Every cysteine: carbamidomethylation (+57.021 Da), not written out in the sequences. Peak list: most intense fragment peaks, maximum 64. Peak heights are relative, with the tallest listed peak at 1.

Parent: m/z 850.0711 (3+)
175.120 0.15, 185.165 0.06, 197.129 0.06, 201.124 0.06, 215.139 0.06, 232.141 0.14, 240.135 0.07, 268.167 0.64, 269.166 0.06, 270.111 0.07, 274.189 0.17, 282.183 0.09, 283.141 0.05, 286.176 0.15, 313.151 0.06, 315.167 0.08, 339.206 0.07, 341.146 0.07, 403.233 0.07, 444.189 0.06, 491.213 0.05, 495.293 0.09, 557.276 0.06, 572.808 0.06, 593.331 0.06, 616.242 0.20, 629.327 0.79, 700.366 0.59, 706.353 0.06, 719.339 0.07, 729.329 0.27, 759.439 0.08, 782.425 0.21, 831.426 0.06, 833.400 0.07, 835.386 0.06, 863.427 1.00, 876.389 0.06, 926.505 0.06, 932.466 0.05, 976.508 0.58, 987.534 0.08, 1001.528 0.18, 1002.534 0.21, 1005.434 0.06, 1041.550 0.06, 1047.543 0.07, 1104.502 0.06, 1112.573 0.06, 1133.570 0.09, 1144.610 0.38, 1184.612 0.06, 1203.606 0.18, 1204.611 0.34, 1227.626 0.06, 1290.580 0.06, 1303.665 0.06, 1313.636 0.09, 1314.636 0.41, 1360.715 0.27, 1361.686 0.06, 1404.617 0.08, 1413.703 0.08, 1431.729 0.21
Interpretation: GDPASGMIFEVDANPALYAPEEVR (secure)
Mods: none
Calculated monoisotopic mass: 2547.1952 Da
Mass error: -1.4 ppm
Share of listed intensity explained: 52%
Organism: Paracoccus denitrificans
Ions assigned: 863.427 [y7], 629.327 [y5], 700.366 [y6], 976.508 [y8], 1144.610 [y10], 729.329 [b8], 616.242 [b7], 274.189 [y2], 175.120 [y1], 282.183 [int PAL], 315.167 [y5(2+)], 1404.617 [b14], 403.233 [y3], 341.146 [b4], 270.111 [b3], 1047.543 [y9], 557.276 [int PASGMI], 1005.434 [b10], 313.151 [a4], 572.808 [y10(2+)], 876.389 [b9], 1104.502 [b11], 1290.580 [b13], 283.141 [int ANP], 491.213 [int FEVD]

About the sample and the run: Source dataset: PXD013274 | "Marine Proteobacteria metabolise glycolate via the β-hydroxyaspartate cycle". Organism: Paracoccus denitrificans PD1222. The sample: strain: PD1222; material: cells; time: mid-exponential phase; extract: SDS lysate, tryptic peptides (SP3). The peptides result from digestion with trypsin. Spectra were acquired on Q Exactive.